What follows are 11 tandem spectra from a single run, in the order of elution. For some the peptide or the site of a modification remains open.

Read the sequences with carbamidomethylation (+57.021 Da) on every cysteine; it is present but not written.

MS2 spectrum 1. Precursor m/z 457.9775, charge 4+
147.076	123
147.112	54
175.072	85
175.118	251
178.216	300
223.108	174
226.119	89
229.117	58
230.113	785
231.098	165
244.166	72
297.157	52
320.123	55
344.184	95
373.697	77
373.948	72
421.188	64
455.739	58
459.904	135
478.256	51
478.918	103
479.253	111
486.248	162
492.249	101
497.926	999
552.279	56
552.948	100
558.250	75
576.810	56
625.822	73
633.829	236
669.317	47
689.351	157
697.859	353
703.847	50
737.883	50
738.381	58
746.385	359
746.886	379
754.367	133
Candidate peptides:
* SSYPQNK(gg)RPVHMDR (99%)
What each peak is: 497.926: y11^3, 746.886: y11^2 isotope, 746.385: y11^2, 697.859: y10^2, 175.118: y1, 633.829: y9^2, 689.351: y10-17^2, 754.367: y6, 147.076: a2, 226.119: int(PQ), 175.072: b2, 373.697: y11^4, 558.250: y4, 373.948: y11^4 isotope, 421.188: y3, 455.739: y7^2, 552.279: y12^3, 576.810: y8^2, 320.123: b3-18

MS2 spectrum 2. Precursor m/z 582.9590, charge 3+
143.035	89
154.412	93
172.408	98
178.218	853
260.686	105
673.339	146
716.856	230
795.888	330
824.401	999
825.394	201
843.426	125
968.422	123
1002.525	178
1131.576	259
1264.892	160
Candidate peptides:
* VGGTSDVEVNEK(gg)KDR (45%)
* VGGTSDVEVNEKK(gg)DR (45%)
Too few site-determining ions to place the modification firmly.
What each peak is, assuming the first: 824.401: y14^2, 795.888: y13^2, 1131.576: y8, 716.856: y11^2, 1002.525: y7, 673.339: y10^2

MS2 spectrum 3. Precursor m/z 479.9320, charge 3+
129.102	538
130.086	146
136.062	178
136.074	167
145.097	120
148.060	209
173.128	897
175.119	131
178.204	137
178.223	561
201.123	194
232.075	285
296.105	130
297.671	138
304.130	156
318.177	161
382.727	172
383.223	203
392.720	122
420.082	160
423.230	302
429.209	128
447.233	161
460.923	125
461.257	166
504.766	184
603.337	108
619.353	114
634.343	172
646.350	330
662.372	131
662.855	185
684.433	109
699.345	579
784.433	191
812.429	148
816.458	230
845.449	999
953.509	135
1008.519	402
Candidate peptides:
* LK(gg)EHGLSIQGNK (90%)
What each peak is: 129.102: y1-18, 646.350: y6, 816.458: y8, 662.855: y11^2, 318.177: y3, 130.086: y1-17, 953.509: y9, 429.209: y4-17

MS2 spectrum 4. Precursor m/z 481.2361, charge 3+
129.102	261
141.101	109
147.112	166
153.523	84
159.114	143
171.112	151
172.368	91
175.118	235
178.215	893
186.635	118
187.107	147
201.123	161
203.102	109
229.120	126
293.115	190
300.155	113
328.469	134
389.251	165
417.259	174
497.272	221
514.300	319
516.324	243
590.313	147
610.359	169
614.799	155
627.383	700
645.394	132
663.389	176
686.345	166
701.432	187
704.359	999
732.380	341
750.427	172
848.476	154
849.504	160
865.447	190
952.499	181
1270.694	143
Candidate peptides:
* VSSTDSDSFVK(gg)R (99%)
What each peak is: 516.324: y3, 175.118: y1, 865.447: y6, 952.499: y7, 663.389: y4, 417.259: y2, 750.427: y5, 187.107: b2, 159.114: a2

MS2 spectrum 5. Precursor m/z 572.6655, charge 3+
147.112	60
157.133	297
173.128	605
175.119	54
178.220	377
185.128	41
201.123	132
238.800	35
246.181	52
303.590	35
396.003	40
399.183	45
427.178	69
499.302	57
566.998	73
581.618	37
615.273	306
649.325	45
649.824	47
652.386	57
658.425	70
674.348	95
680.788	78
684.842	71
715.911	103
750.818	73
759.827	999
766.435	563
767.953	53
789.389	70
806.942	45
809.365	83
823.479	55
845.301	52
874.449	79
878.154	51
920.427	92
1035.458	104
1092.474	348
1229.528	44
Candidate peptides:
* ALTQRPDYIK(gg)AVVK (85%)
What each peak is: 173.128: y3^2, 766.435: y12^2, 157.133: a2, 715.911: y11^2, 658.425: y5, 147.112: y1, 499.302: int(LTQR), 246.181: y2, 185.128: b2

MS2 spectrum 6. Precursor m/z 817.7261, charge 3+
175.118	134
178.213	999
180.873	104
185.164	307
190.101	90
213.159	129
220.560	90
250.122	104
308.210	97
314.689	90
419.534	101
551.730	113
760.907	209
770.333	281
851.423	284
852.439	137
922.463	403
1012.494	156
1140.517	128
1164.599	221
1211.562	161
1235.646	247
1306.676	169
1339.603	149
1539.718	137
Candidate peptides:
* VLYTCFQSIQAQK(gg)SSEYER (90%)
What each peak is: 185.164: a2, 770.333: y6, 1211.562: y9, 1339.603: y10, 1539.718: y12, 175.118: y1, 213.159: b2, 1140.517: y8

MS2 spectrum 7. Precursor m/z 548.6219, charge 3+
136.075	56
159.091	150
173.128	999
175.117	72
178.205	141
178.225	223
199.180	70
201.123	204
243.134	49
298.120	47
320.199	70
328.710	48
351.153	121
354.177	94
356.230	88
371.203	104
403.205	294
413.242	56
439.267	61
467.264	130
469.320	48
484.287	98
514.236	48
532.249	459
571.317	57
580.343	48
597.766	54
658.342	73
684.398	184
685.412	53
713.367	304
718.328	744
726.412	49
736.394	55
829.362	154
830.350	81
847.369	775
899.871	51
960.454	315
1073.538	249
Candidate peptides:
* SIQK(gg)LIEWENNR (99%)
What each peak is: 173.128: a2, 847.369: y6, 718.328: y5, 532.249: y4, 960.454: y7, 713.367: y10-18^2, 403.205: y3, 1073.538: y8, 201.123: b2, 684.398: b5, 829.362: y6-18, 159.091: imm. W, 351.153: y5-17^2, 371.203: int(QK(gg)), 484.287: int(IQK(gg)), 356.230: int(K(gg)L), 830.350: y6-17, 658.342: y9^2, 175.117: y1, 571.317: b4, 243.134: int(IE), 514.236: y4-18

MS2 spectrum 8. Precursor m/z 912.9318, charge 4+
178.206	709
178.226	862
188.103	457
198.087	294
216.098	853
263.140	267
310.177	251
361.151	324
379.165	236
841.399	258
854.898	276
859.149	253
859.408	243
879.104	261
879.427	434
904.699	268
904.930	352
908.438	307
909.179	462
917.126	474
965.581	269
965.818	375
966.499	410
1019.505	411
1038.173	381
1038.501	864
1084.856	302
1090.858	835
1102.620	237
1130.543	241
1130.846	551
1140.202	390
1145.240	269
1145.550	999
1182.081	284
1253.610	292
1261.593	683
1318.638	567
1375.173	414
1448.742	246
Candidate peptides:
* NTYGTGCFLLCNTGHK(gg)CVFSDHGLLTTVAYK (90%)
What each peak is: 1038.501: y26^3 isotope, 216.098: b2, 1090.858: y28^3, 1261.593: y21^2, 188.103: a2, 1038.173: y26^3, 965.818: y24^3, 361.151: b3-18, 908.438: parent-18^4, 198.087: b2-18, 965.581: y9, 879.104: y22^3, 841.399: y21^3, 310.177: y2, 1102.620: y10, 379.165: b3

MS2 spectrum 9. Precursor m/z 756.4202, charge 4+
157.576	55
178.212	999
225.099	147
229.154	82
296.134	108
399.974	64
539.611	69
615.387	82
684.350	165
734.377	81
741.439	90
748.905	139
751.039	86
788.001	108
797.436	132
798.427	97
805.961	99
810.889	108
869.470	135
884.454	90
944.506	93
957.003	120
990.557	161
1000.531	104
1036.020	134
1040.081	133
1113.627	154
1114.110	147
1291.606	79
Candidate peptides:
* SHAIFQIFVK(gg)QQDRVPGLTQAVQVAK (90%)
What each peak is: 684.350: b6, 990.557: y17^2, 1113.627: y19^2, 225.099: b2, 1040.081: y18^2, 797.436: b7, 296.134: b3, 944.506: b8, 741.439: y14^2, 615.387: y6

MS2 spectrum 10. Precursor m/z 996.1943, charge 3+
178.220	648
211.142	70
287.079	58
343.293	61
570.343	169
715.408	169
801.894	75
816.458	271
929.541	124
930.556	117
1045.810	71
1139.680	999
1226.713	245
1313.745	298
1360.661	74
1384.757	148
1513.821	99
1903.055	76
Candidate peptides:
* ILNSQSSK(gg)ETSALEASSPLLTGQILER (90%)
What each peak is: 1139.680: y10, 1313.745: y12, 816.458: y7, 1226.713: y11, 570.343: y10^2, 715.408: y6, 929.541: y8, 1513.821: y14, 801.894: b14^2, 1360.661: b12, 211.142: int(PL)

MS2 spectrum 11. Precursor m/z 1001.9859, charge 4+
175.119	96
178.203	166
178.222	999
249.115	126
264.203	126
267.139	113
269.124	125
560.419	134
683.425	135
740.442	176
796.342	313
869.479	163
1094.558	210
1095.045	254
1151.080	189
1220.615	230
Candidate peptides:
* ATNPSNRQEDWEYIIGFCDQINK(gg)ELEGPQIAVR (60%)
What each peak is: 796.342: b13^2, 1094.558: y18^2, 1151.080: y19^2, 740.442: y7, 869.479: y8, 683.425: y6, 269.124: b3-18, 175.119: y1

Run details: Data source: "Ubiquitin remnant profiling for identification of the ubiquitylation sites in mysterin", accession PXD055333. Derived from Homo sapiens. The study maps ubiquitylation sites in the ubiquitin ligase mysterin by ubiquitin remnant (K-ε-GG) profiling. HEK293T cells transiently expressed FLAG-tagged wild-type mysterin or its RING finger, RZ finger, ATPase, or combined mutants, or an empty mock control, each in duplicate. Experimental condition: strain: HEK293T; material: cells; genotype: mysterin wild type overexpression; extract: K-ε-GG ubiquitin remnant peptide enrichment. Digestion enzyme: trypsin. Acquisition: HCD on Orbitrap Fusion Lumos.